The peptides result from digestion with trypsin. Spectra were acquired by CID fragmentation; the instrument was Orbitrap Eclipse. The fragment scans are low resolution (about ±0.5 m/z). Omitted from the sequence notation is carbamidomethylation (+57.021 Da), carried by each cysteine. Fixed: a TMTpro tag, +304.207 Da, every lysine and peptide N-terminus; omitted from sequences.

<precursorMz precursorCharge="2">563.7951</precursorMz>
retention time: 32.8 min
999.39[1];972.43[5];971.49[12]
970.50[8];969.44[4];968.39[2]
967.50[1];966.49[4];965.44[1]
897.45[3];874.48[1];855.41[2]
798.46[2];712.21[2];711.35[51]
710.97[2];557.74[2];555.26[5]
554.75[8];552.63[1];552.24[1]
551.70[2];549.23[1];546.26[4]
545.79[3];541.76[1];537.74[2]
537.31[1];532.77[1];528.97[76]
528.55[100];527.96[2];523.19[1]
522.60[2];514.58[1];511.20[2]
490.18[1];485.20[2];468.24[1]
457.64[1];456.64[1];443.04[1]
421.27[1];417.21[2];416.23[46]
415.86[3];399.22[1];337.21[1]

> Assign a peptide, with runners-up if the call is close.
YQDSGPR [90%]

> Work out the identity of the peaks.
416.23: y4, 417.21: y4+i, 554.75: prec-H2O(2+), 711.35: b3, 712.21: b3+i, 855.41: b5

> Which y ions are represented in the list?
y4.

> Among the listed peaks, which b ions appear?
b3 and b5.

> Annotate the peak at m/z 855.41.
m/z 855.41 = b5; the first 5 residues (YQDSG), charge 1+.